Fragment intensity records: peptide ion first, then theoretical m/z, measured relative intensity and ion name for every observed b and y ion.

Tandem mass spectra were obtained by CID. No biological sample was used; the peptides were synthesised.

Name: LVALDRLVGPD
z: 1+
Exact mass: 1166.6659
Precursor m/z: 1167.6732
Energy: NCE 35
m=397.2809 i=1 <b4>
m=512.3079 i=2 <b5>
m=656.3726 i=100 <y6>
m=668.4090 i=31 <b6>
m=771.3995 i=7 <y7>
m=781.4930 i=14 <b7>
m=880.5615 i=25 <b8>
m=884.4836 i=4 <y8>
m=937.5829 i=26 <b9>
m=955.5208 i=21 <y9>
m=1034.6357 i=32 <b10>
m=1054.5891 i=4 <y10>

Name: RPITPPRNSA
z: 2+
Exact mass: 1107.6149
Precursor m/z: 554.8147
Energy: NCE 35
m=177.0870 i=2 <y2>
m=254.1611 i=5 <b2>
m=272.6455 i=3 <y5(2+)>
m=283.1765 i=1 <b5(2+)>
m=291.1299 i=1 <y3>
m=321.1719 i=3 <y6(2+)>
m=367.2452 i=10 <b3>
m=409.7534 i=46 <b7(2+)>
m=428.2378 i=2 <y8(2+)>
m=447.2310 i=2 <y4>
m=466.7749 i=24 <b8(2+)>
m=468.2929 i=38 <b4>
m=476.7642 i=14 <y9(2+)>
m=510.2909 i=35 <b9(2+)>
m=544.2838 i=2 <y5>
m=565.3456 i=1 <b5>
m=641.3365 i=30 <y6>
m=662.3984 i=4 <b6>
m=742.3842 i=20 <y7>
m=818.4995 i=1 <b7>
m=855.4683 i=10 <y8>
m=952.5211 i=100 <y9>

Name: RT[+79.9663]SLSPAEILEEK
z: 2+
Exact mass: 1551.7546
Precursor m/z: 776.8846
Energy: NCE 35
m=276.1554 i=30 <y2>
m=338.1224 i=69 <b2>
m=361.6653 i=4 <b6(2+)>
m=397.1838 i=11 <b7(2+)>
m=405.1980 i=30 <y3>
m=416.2266 i=4 <y7(2+)>
m=425.1544 i=12 <b3>
m=461.7051 i=33 <b8(2+)>
m=464.7529 i=18 <y8(2+)>
m=508.2690 i=20 <y9(2+)>
m=518.2820 i=87 <y4>
m=538.2385 i=57 <b4>
m=564.8110 i=10 <y10(2+)>
m=574.7892 i=28 <b10(2+)>
m=608.3270 i=29 <y11(2+)>
m=625.2705 i=33 <b5>
m=631.3661 i=56 <y5>
m=639.3105 i=87 <b11(2+)>
m=703.8318 i=57 <b12(2+)>
m=722.3233 i=44 <b6>
m=760.4087 i=84 <y6>
m=793.3604 i=12 <b7>
m=831.4458 i=5 <y7>
m=922.4030 i=77 <b8>
m=928.4986 i=100 <y8>
m=1015.5306 i=84 <y9>
m=1035.4871 i=61 <b9>
m=1128.6146 i=24 <y10>
m=1148.5712 i=35 <b10>
m=1215.6467 i=89 <y11>
m=1277.6138 i=37 <b11>
m=1396.6608 i=2 <y12>
m=1406.6562 i=36 <b12>

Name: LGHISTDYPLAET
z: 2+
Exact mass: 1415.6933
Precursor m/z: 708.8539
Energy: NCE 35
m=249.1081 i=2 <y2>
m=308.1717 i=2 <b3>
m=320.1452 i=2 <y3>
m=421.2558 i=3 <b4>
m=492.7429 i=2 <b9(2+)>
m=508.2878 i=2 <b5>
m=530.2820 i=33 <y5>
m=549.2849 i=6 <b10(2+)>
m=584.8035 i=20 <b11(2+)>
m=609.3355 i=2 <b6>
m=649.3248 i=100 <b12(2+)>
m=693.3454 i=6 <y6>
m=724.3624 i=7 <b7>
m=808.3723 i=4 <y7>
m=887.4258 i=52 <b8>
m=909.4200 i=1 <y8>
m=984.4785 i=2 <b9>
m=996.4520 i=3 <y9>
m=1097.5626 i=21 <b10>
m=1168.5997 i=25 <b11>
m=1297.6423 i=2 <b12>